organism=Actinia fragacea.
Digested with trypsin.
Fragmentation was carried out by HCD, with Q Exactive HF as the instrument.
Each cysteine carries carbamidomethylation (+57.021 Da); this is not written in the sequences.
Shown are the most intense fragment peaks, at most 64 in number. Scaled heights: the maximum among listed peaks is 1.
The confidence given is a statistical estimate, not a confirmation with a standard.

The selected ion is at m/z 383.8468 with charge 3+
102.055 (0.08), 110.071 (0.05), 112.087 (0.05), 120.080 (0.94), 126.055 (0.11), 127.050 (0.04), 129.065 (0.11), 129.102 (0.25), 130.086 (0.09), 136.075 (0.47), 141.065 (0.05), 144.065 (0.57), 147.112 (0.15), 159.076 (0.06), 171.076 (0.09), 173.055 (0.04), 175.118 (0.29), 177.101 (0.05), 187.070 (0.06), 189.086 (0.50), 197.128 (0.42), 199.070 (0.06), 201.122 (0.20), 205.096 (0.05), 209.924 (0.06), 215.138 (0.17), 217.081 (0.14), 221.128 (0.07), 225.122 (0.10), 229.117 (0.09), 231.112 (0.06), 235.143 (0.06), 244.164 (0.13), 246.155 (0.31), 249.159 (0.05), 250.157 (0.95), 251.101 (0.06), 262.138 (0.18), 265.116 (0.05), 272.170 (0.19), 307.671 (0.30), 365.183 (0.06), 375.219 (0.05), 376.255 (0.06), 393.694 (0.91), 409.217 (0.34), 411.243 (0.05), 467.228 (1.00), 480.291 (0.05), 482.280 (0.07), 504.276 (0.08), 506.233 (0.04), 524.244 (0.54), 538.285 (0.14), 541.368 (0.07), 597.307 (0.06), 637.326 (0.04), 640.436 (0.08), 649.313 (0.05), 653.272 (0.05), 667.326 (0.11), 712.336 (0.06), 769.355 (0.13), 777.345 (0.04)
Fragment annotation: {"112.09": "immonium R-NH3", "120.08": "immonium F", "159.08": "int DA-CO", "173.06": "int GD", "175.12": "y1", "177.10": "int FG-CO", "187.07": "int DA", "189.09": "a2", "199.07": "b2-H2O", "205.10": "int FG", "217.08": "b2", "250.16": "y4 2+", "272.17": "y2", "307.67": "y5 2+", "365.18": "y6 2+", "393.69": "y7 2+", "411.24": "y3-NH3", "467.23": "y8 2+", "482.28": "y4-NH3", "597.31": "y5-NH3", "712.34": "y6-NH3", "769.36": "y7-NH3"}
Possible sequences:
1) DTFGDDARPR (very strong, 99%)
Mods: none; Error: -2.2 ppm; Matched intensity: 51%; Cleavages seen: 7 of 9; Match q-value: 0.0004; Protein match: Alpha-mannosidase (LOC116289045, A0A6P8HGV7); Neutral mass: 1148.519 Da; Order not fixed by the main ion series: D1-T2, A7-R8